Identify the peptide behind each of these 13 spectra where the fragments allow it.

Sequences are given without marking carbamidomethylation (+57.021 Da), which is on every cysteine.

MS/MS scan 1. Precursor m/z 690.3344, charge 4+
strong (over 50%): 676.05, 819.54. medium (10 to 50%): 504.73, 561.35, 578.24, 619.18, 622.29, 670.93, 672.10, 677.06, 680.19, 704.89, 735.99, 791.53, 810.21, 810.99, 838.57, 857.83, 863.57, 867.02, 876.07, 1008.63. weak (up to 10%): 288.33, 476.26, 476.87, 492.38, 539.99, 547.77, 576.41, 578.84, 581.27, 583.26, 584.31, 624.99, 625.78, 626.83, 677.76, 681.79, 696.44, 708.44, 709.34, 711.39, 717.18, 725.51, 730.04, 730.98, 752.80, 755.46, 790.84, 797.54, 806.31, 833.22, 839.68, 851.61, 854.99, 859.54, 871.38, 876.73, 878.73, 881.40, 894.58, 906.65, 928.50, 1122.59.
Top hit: VAPSGPEADALLGATGVSAFSNHLGS(+79.97)PR (prob. 75%); alternatively VAPSGPEADALLGATGVSAFS(+79.97)NHLGSPR (prob. 10%)
The fragments leave the site open.
Observed mass: 2757.308 Da
Peaks accounted for (best match):
y9^2 547.77
b12^2 561.35
y10^2 583.26
y18^3 622.29
b15^2 676.05
b8 709.34
y14^2 755.46
y15^2 790.84
b18^2 797.54
b9-H2O 806.31
y16^2 819.54
y26^3 863.57
y17-H2O^2 867.02
y17^2 876.07
b20^2 906.65
b11 1008.63

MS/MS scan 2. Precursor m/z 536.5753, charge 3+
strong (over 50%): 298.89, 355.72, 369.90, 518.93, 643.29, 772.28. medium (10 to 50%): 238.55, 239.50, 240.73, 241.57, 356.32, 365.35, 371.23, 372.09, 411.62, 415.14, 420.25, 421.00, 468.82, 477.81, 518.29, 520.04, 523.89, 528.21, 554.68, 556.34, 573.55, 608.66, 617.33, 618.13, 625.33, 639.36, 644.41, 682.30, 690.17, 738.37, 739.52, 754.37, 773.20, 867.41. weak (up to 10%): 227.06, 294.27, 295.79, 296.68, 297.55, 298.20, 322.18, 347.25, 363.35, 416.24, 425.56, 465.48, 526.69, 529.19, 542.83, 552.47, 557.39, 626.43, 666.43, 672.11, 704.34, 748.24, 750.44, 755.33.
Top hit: LYHAAT(+79.97)VEDYAFK (prob. 99%)
PTMs: phosphorylation on T6
Formula: C72H103N16O24P
Observed mass: 1606.704 Da
Peaks accounted for:
y2 294.27
y5^2 322.18
y3-H2O 347.25
y3 365.35
b7-H3PO4^2 369.90
y8-H3PO4^2 477.81
y8^2 526.69
y4 528.21
y4+i 529.19
b5 556.34
b5+i 557.39
b10-H3PO4^2 573.55
y11-H3PO4^2 617.33
y5-H2O 625.33
y5-H2O+i 626.43
b6-H3PO4 639.36
y5 643.29
y5+i 644.41
y11^2 666.43
b12-H3PO4^2 682.30
b7-H3PO4 738.37
b7-H3PO4+i 739.52
y6 772.28
y6+i 773.20
b8-H3PO4 867.41

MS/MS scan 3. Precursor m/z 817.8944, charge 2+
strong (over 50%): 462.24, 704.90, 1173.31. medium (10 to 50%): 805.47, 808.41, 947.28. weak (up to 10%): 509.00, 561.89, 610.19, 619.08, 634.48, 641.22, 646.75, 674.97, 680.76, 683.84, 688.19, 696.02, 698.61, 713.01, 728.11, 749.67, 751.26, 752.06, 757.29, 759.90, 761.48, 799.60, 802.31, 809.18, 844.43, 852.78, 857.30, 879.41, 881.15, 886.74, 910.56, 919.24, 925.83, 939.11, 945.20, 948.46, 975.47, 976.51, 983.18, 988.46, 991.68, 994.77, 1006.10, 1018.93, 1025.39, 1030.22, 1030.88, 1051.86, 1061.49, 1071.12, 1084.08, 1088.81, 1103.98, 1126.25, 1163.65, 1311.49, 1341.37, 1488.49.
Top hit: (+42.01)-ALPGQTT(+79.97)PEGVPAFK (prob. 95%)
PTMs: acetylation on the N-terminus and phosphorylation on T7
Formula: C71H112N17O25P
Observed mass: 1633.774 Da
Peaks accounted for:
y4 462.24
b6 610.19
y13-H2O^2 696.02
y13^2 704.90
precursor-H2O^2 808.41
y8 844.43
b9-H3PO4 919.24
b10-H3PO4 976.51
y9 1025.39
b11 1173.31
y12 1311.49
b13 1341.37
b14 1488.49

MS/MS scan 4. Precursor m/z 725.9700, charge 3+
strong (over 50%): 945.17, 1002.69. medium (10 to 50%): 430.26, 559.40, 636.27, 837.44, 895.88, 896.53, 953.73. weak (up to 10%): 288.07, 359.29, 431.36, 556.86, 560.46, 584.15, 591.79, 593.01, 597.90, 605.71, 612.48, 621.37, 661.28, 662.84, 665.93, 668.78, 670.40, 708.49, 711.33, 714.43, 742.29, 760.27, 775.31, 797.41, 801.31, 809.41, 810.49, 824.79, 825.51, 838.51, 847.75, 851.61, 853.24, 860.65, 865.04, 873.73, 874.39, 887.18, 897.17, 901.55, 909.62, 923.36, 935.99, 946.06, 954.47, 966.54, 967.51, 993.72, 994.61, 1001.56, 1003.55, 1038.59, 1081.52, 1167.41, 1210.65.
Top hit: TADPSRNS(+79.97)WDEDYEAALR (prob. 90%); alternatively TADPS(+79.97)RNSWDEDYEAALR (prob. 10%)
The fragments leave the site open.
PTMs: phosphorylation on S8
Formula: C88H131N26O37P
Observed mass: 2174.888 Da
Peaks accounted for (best match):
b3 288.07
y3 359.29
y4 430.26
y4+i 431.36
b10-H3PO4^2 556.86
y5 559.40
y5+i 560.46
b11-H3PO4^2 621.37
y16-H3PO4^3 636.27
b11^2 670.40
a7 714.43
b7 742.29
b13-H3PO4^2 760.27
b13^2 809.41
b14-H3PO4^2 824.79
y7 837.44
y7+i 838.51
b16-H3PO4^2 or y15-H3PO4^2 895.88
y14^2 896.53
y15^2 or b16^2 945.17
y16-H3PO4^2 953.73
y8 966.54
y8+i 967.51
y16-H2O^2 993.72
b17^2 1001.56
y16^2 1002.69
y9 1081.52

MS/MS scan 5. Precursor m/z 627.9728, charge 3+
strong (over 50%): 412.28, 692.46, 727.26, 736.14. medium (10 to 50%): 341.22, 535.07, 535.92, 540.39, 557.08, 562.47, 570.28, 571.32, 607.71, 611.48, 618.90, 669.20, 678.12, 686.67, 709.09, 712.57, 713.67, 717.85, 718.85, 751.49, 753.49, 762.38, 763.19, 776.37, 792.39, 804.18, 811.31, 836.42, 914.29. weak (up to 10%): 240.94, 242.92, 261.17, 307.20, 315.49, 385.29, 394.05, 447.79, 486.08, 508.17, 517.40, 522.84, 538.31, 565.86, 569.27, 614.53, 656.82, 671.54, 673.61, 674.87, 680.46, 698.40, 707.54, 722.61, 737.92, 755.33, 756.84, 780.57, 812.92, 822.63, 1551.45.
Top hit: RSSSGLTST(+79.97)GVAGAASPPAK (prob. 55%); alternatively RSSSGLTS(+79.97)TGVAGAASPPAK (prob. 30%)
The fragments leave the site open.
Observed mass: 1880.897 Da
Peaks accounted for (best match):
y9^2 385.29
y4 412.28
b11^2 557.08
y6 570.28
b14-H3PO4^2 607.71
b14^2 656.82
y8-H2O 680.46
b15^2 692.46
y8 698.40
b16^2 736.14
y9-H2O 751.49
b8 or y17^2 776.37

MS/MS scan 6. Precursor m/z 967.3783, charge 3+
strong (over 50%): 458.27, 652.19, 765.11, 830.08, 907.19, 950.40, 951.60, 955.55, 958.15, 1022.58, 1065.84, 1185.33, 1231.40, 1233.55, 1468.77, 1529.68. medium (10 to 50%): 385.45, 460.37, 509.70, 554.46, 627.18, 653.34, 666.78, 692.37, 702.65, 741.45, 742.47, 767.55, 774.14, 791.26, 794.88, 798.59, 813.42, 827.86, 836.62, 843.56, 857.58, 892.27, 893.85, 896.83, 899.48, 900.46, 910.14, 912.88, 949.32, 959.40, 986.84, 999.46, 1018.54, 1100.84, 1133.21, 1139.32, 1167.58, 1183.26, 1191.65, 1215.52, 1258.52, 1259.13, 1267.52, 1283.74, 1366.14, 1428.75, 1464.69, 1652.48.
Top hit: AADAELAQSAADT(+79.97)DADADDDDADDSPLR (prob. 80%); alternatively AADAELAQSAADTDADADDDDADDS(+79.97)PLR (prob. 10%)
The fragments leave the site open.
Observed mass: 2899.113 Da
Peaks accounted for (best match):
y3 385.45
b5 458.27
b15-H3PO4^2 692.37
b15^2 741.45
b16^2 798.59
b9 857.58
b18^2 892.27
y16^2 893.85
b19-H3PO4^2 or a10 900.46
b19^2 949.32
y17^2 951.60
b20-H3PO4^2 958.15
y18^2 986.84
b11 999.46
y19^2 1022.58
y20^2 1065.84
y11 1233.55
a13 1267.52

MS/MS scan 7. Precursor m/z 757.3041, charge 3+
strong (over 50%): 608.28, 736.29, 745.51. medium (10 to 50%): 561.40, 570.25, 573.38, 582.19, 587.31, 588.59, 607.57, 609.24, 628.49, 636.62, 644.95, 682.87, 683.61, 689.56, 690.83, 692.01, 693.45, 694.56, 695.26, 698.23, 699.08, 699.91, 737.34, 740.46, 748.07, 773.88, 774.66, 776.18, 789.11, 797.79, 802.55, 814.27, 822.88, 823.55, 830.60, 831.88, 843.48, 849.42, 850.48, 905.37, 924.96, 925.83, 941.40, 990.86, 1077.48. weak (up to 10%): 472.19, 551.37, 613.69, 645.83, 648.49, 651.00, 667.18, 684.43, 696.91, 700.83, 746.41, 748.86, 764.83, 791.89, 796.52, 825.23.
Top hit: SS(+79.97)HDGLDLGDNTELQGNM(+15.99)DR (prob. 50%); alternatively S(+79.97)SHDGLDLGDNTELQGNM(+15.99)DR (prob. 30%); alternatively SSHDGLDLGDNT(+79.97)ELQGNM(+15.99)DR (prob. 5%)
The fragments leave the site open.
Observed mass: 2268.890 Da
Peaks accounted for (best match):
y4 551.37
y5 608.28
y5+i 609.24
y12^2 683.61
y6 736.29
y6+i 737.34
b15-H2O^2 822.88
b15^2 831.88
y7 849.42
y7+i 850.48
b8 905.37
b18^2 990.86
b10 1077.48

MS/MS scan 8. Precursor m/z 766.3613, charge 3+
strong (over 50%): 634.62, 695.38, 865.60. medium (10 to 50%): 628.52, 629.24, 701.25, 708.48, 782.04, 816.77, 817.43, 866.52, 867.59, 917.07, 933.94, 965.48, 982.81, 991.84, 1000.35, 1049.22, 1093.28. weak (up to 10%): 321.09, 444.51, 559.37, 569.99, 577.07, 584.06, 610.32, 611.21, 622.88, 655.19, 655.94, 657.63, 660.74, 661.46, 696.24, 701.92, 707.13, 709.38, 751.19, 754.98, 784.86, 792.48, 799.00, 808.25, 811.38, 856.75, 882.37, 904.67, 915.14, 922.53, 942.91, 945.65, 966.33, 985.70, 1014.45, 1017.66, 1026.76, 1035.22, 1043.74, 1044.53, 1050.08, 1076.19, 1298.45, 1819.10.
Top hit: ISS(+79.97)TVS(+79.97)FGQLTEEVSKPLSK (prob. 70%); alternatively IS(+79.97)STVS(+79.97)FGQLTEEVSKPLSK (prob. 15%); alternatively ISST(+79.97)VS(+79.97)FGQLTEEVSKPLSK (prob. 5%)
The fragments leave the site open.
Observed mass: 2296.062 Da
Peaks accounted for (best match):
y10^2 559.37
y13^2 708.48
y14^2 782.04
y15-H3PO4^2 816.77
y15-H2O^2 or y15-NH3^2 856.75
y15^2 865.60
b7 882.37
y16^2 915.14
y17^2 965.48
y18-H3PO4^2 1000.35
y19-H3PO4^2 1043.74
y18^2 1049.22
b19^2 1076.19

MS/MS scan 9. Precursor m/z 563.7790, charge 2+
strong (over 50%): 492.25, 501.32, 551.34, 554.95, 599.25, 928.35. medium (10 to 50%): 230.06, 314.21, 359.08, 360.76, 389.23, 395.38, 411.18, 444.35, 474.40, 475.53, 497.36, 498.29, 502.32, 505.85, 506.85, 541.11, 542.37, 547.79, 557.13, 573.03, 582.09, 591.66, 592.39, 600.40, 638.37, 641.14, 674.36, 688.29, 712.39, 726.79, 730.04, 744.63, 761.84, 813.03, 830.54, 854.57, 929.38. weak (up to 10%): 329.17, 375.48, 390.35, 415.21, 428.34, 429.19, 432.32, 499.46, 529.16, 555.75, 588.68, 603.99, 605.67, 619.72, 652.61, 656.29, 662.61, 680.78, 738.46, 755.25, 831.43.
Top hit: VVDTLGS(+79.97)SLR (prob. 75%); alternatively VVDTLGSS(+79.97)LR (prob. 25%)
The fragments leave the site open.
Observed mass: 1125.543 Da
Peaks accounted for (best match):
b3 314.21
b4 415.21
y4-H3PO4 444.35
y5-H3PO4 501.32
y5-H3PO4+i 502.32
y4 542.37
precursor-H2O^2 554.95
y5 599.25
y5+i 600.40
y6 712.39
y8-H3PO4 830.54
y8-H3PO4+i 831.43
b9-H3PO4 854.57
y8 928.35
y8+i 929.38

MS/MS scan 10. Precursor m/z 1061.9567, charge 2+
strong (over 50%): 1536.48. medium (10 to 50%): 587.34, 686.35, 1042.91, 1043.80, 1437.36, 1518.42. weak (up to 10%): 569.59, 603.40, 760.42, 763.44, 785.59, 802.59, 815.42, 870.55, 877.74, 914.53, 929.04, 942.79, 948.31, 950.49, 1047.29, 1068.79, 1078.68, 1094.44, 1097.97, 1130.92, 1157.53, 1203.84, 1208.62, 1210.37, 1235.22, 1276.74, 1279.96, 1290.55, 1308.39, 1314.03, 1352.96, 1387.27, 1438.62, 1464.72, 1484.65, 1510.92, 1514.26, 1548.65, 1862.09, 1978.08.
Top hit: (+42.01)-SEAEAETQS(+79.97)GPVEVPDIDK (prob. 90%); alternatively (+42.01)-SEAEAET(+79.97)QSGPVEVPDIDK (prob. 10%)
The fragments leave the site open.
PTMs: acetylation on the N-terminus and phosphorylation on S9
Formula: C85H136N21O40P
Observed mass: 2121.899 Da
Peaks accounted for (best match):
y5 587.34
y6 686.35
b7 760.42
y7 815.42
y8 914.53
b10-H2O 1094.44
b12-H3PO4 1210.37
b12-H2O 1290.55
b12 1308.39
b13 1437.36
b14-H3PO4 1438.62
y13 1464.72
b14-H2O 1518.42
b14 1536.48

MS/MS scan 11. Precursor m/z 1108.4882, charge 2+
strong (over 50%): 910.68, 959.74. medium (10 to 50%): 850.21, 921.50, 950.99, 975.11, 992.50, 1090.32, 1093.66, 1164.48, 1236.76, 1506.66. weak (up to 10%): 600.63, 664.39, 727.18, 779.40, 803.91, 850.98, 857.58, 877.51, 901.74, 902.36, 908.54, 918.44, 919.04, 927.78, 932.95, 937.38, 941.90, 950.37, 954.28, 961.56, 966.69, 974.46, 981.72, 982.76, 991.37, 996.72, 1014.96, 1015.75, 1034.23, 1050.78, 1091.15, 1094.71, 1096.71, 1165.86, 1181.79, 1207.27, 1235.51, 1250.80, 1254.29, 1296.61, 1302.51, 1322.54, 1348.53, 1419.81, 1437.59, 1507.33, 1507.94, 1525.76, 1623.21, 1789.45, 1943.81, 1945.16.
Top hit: VAQPM(+15.99)S(+79.97)PSSAATAAADASM(+15.99)LAR (prob. 95%)
PTMs: oxidation on M5, phosphorylation on S6 and oxidation on M19
Formula: C86H147N26O36PS2
Observed mass: 2214.962 Da
Peaks accounted for:
y6 664.39
y7 779.40
y8 850.21
b8-NH3 877.51
y18-H2O^2 901.74
y19-H3PO4^2 or y18^2 910.68
y9 921.50
b10-H3PO4 954.28
y19^2 959.74
y10 992.50
y11 1093.66
y11+i 1094.71
y12 1164.48
y13 1235.51
y14 1322.54
b14-H2O 1348.53
b15 1437.59
y16 1506.66
b17-H3PO4 1525.76
b21-H3PO4 1943.81

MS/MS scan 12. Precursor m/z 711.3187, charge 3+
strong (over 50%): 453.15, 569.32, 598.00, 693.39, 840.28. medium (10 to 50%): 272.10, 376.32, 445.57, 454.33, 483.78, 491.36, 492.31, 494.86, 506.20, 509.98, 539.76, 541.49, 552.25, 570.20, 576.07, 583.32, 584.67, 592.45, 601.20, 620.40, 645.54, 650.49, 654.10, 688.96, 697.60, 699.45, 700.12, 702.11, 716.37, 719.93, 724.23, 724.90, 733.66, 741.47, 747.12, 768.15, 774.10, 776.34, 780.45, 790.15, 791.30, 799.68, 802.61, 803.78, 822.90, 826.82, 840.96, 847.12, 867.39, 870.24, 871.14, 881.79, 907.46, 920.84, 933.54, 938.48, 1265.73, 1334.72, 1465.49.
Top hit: NNFFGGSQDNIASIDVT(+79.97)PR (prob. 99%)
PTMs: phosphorylation on T17
Formula: C88H135N26O34P
Observed mass: 2130.934 Da
Peaks accounted for:
y2 272.10
b3 376.32
y3 453.15
b4-NH3 506.20
b10^2 541.49
y4 552.25
y5-H3PO4 569.32
y5-H3PO4+i 570.20
y10^2 583.32
b11^2 598.00
y13-H3PO4^2 699.45
b7 724.23
b14^2 733.66
y6 780.45
b15^2 791.30
b16^2 840.28
y7 867.39
b17-H3PO4^2 881.79
y8 938.48
b12 1265.73
b14 1465.49

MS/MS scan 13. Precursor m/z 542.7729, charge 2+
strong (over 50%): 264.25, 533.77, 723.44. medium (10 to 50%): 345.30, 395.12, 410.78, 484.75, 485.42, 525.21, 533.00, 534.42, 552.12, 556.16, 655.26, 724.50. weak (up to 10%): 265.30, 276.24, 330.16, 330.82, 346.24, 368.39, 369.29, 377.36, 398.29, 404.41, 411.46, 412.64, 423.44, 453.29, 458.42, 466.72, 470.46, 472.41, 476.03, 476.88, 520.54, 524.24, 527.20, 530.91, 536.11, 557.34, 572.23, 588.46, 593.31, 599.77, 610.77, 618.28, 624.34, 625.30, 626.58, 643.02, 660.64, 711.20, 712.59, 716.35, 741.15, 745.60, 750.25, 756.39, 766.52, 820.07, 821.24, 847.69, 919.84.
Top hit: QLSTVLS(+79.97)TR (prob. 75%); alternatively QLSTVLST(+79.97)R (prob. 20%)
The fragments leave the site open.
Observed mass: 1083.531 Da
Peaks accounted for (best match):
y2 276.24
y3-H3PO4 345.30
y4-H3PO4 458.42
precursor-H2O^2 533.77
y4 556.16
b6-H2O 624.34
b6-NH3 625.30
y5 655.26
y6 756.39

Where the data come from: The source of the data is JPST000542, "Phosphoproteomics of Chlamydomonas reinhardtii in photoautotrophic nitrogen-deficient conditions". The proteins were cleaved with trypsin. Instrument: LTQ Orbitrap. Expect fragment mass errors of up to 0.5 m/z.